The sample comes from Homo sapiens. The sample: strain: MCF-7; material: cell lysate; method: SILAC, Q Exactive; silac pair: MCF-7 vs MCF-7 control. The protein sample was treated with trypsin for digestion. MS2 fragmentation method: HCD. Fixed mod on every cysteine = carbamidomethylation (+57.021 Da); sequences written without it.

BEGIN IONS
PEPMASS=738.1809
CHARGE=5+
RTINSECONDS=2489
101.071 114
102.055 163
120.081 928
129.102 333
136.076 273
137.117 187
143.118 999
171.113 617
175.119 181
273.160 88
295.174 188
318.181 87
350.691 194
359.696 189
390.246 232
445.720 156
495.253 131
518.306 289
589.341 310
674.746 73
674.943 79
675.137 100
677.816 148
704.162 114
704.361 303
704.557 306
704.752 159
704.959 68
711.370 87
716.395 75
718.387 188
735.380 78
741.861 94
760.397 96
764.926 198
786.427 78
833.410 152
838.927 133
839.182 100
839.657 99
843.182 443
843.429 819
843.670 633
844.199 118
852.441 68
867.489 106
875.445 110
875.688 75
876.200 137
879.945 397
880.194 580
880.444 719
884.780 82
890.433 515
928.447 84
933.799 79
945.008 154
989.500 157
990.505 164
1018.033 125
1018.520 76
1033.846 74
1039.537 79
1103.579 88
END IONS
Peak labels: 175.119 (y(1)) | 390.246 (y(3)) | 518.306 (y(4)) | 589.341 (y(5)) | 295.174 (y(5)++) | 718.387 (y(6)) | 359.696 (y(6)++) | 833.410 (y(7)) | 890.433 (y(8)) | 445.720 (y(8)++) | 989.500 (y(9)) | 495.253 (y(9)++) | 677.816 (y(12)++) | 741.861 (y(13)++) | 674.746 (y(31)^5) | 704.162 (y(32)^5) | 171.113 (b(2)) | 318.181 (b(3)) | 990.505 (b(28)+++) | 350.691 (y(6)-H2O++) | 143.118 (a(2)) | 101.071 (immonium Q) | 102.055 (immonium E) | 120.081 (immonium F) | 136.076 (immonium Y) | 674.943 (y(31)^5 isotope) | 704.361 (y(32)^5 isotope) | 704.557 (y(32)^5 2nd isotope) | 704.752 (y(32)^5 3rd isotope)
Interpretation: AVFPSIVGRPRHQGVMVGMGQKDSYVGDEAQSKR (prob. 0.90)
Modifications: none
Elemental formula: C158H256N50O48S2
Calculated mass: 3685.8570 Da
Bond coverage: 12 of 33